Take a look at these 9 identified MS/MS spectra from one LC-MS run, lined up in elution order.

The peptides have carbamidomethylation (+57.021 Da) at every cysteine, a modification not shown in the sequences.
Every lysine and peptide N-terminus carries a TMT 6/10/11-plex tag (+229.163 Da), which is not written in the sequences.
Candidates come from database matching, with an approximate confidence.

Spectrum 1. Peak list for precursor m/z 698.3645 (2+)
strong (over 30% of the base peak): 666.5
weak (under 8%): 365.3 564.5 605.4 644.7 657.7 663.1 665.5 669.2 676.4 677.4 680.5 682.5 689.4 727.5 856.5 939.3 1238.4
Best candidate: YM(+15.99)EYSTK
Estimated probability: 90%
Other possibilities: none
Precursor mass error: -0.9 ppm | Explained intensity: 4% | Bonds covered: 1 of 6 | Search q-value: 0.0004 | Observed mass: 1394.714 Da
Assignments: 689.4 (p-H2O 2+); 727.5 (y4)

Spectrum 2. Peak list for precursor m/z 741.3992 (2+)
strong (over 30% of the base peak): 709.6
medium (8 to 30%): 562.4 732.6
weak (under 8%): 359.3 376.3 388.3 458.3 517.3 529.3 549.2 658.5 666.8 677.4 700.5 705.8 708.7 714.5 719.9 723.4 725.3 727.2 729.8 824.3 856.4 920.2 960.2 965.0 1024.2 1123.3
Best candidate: EVAEM(+15.99)DSVK
Estimated probability: 99%
Other possibilities: none
Precursor mass error: -0.7 ppm | Explained intensity: 14% | Bonds covered: 4 of 8 | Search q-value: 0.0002 | Observed mass: 1480.784 Da
Assignments: 376.3 (y1); 529.3 (b3); 562.4 (y3); 658.5 (b4); 732.6 (p-H2O 2+)

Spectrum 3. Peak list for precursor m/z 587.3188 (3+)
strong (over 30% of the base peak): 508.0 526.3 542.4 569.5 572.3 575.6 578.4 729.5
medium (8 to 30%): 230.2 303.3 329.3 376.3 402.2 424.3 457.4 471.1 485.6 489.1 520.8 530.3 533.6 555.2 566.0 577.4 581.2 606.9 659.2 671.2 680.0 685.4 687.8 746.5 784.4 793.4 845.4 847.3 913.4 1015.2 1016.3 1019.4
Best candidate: LQAELETSEQVQR
Estimated probability: 99%
Other possibilities: none
Precursor mass error: +1.8 ppm | Explained intensity: 44% | Bonds covered: 9 of 12 | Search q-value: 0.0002 | Observed mass: 1758.935 Da
Assignments: 303.3 (y2); 402.2 (y3); 424.3 (y7 2+); 457.4 (b6 2+); 489.1 (y8 2+); 508.0 (b7 2+); 530.3 (y4); 542.4 (b3); 606.9 (b9-H2O 2+); 659.2 (y5); 671.2 (b4 or b10-H2O 2+); 680.0 (b10 2+); 729.5 (b11 2+); 746.5 (y6); 784.4 (b5); 793.4 (b12 2+); 847.3 (y7); 913.4 (b6)

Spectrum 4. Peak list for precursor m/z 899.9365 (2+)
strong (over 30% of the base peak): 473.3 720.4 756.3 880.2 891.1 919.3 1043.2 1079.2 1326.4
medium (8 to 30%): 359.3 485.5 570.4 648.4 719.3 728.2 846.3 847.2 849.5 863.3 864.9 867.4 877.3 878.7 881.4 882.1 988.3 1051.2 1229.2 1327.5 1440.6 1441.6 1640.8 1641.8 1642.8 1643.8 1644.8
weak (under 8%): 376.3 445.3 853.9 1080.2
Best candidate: ENPWYCPSCK
Estimated probability: 99%
Other possibilities: none
Precursor mass error: +0.0 ppm | Explained intensity: 71% | Bonds covered: 7 of 9 | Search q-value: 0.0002 | Observed mass: 1797.858 Da
Assignments: 359.3 (b1 or y1-NH3); 376.3 (y1); 445.3 (a2); 473.3 (b2); 570.4 (b3); 720.4 (y4); 728.2 (a4); 756.3 (b4); 863.3 (y5-NH3); 880.2 (y5); 881.4 (y5 isotope); 891.1 (p-H2O 2+); 919.3 (b5); 1043.2 (y6); 1079.2 (b6); 1080.2 (b6 isotope); 1229.2 (y7); 1326.4 (y8); 1327.5 (y8 isotope); 1440.6 (y9); 1441.6 (y9 isotope)

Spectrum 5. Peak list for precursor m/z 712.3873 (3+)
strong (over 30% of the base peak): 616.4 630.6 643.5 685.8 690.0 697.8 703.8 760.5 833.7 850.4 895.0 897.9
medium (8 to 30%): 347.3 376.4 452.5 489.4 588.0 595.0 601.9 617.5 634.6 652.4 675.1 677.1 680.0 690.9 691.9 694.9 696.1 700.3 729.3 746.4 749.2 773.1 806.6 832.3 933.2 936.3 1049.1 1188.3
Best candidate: RTYVTPPGTGFLPGDTAR
Estimated probability: 90%
Other possibilities: none
Precursor mass error: +1.3 ppm | Explained intensity: 48% | Bonds covered: 7 of 17 | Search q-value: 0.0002 | Observed mass: 2134.140 Da
Assignments: 347.3 (y3); 595.0 (y12 2+); 601.9 (b9 2+); 616.4 (y6); 617.5 (y6 isotope); 630.6 (b10 2+); 634.6 (y13-H2O 2+); 643.5 (y13 2+); 694.9 (b11-H2O 2+); 703.8 (b11 2+); 729.3 (y7); 760.5 (b12 2+); 850.4 (b5); 895.0 (b15 2+)

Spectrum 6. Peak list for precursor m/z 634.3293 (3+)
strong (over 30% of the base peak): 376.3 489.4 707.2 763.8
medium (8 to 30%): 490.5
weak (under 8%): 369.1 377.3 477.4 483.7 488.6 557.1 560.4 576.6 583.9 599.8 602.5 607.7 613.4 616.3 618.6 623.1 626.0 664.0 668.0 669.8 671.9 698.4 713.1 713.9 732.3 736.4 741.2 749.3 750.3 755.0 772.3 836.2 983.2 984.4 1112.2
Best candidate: ENEFSFEDNAIK
Estimated probability: 99%
Other possibilities: none
Precursor mass error: +2.1 ppm | Explained intensity: 68% | Bonds covered: 4 of 11 | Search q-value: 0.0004 | Observed mass: 1899.966 Da
Assignments: 376.3 (y1); 377.3 (y1 isotope); 489.4 (y2); 490.5 (y2 isotope); 560.4 (y3); 707.2 (b10 2+); 749.3 (b4); 750.3 (b4 isotope); 763.8 (b11 2+)

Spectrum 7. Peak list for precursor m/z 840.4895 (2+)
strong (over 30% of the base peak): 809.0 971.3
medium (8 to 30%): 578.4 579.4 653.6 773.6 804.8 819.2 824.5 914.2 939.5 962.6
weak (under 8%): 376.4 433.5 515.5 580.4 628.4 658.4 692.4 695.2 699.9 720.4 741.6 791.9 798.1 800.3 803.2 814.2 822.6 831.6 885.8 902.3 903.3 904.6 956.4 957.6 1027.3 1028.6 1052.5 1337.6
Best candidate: LTALLGNDNYK
Estimated probability: 90%
Other possibilities: none
Precursor mass error: -0.9 ppm | Explained intensity: 12% | Bonds covered: 5 of 10 | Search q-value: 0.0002 | Observed mass: 1678.964 Da
Assignments: 376.4 (y1); 515.5 (b3); 628.4 (b4); 653.6 (y3); 741.6 (b5); 831.6 (p-H2O 2+); 939.5 (y6); 1052.5 (y7)

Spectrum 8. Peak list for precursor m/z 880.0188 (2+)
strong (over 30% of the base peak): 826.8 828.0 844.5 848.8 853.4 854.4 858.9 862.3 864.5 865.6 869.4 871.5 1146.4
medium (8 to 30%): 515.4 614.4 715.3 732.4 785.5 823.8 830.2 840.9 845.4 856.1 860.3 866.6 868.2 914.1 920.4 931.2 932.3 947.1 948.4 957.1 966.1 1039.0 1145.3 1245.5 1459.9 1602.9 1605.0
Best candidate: ATLVTITNNIGSVAR
Estimated probability: 90%
Other possibilities: none
Precursor mass error: +1.6 ppm | Explained intensity: 9% | Bonds covered: 5 of 14 | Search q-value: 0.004 | Observed mass: 1758.023 Da
Assignments: 515.4 (b3); 614.4 (b4); 715.3 (b5); 830.2 (y8); 931.2 (y9); 1145.3 (y11)

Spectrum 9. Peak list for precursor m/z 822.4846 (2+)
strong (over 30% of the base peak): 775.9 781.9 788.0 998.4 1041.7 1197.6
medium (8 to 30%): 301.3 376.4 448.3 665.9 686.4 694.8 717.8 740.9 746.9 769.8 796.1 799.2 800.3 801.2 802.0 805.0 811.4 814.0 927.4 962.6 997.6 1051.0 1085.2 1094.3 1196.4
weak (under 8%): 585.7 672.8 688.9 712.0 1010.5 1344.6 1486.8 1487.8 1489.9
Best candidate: AFPATQIYFK
Estimated probability: 90%
Other possibilities: none
Precursor mass error: +3.5 ppm | Explained intensity: 11% | Bonds covered: 5 of 9 | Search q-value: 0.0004 | Observed mass: 1642.955 Da
Assignments: 301.3 (b1); 376.4 (y1); 448.3 (b2); 672.8 (y9 2+); 686.4 (y3); 927.4 (y5); 1010.5 (y6-H2O); 1196.4 (y8)

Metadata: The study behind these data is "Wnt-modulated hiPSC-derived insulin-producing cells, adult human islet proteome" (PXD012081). This one is from Homo sapiens. The study tests whether modulating Wnt signalling (WNT3A, WNT4, WNT5A, WNT5B, WNT5A plus WNT5B, or the tankyrase inhibitor G007-LK) helps hiPSC-derived stage 7 insulin-producing cells mature toward adult human islets. Cells from three hiPSC lines at stages S6, S7 day 7, S7 day 14 and Wnt-modulated S7 cells, together with pooled adult human islets, were compared by TMT 11-plex global proteomics. Each LC-MS run is one basic-pH fraction of a multiplexed pool, so each run holds all conditions. The sample: run type: fraction series; material: hiPSC-derived pancreatic endocrine cells and adult pancreatic islets (mixed in TMT pool); extract: basic pH reversed-phase peptide fraction. The peptides come from proteins digested with trypsin. Acquisition details: instrument Orbitrap Fusion, fragmentation CID. Fragment m/z values are accurate only to about 0.5.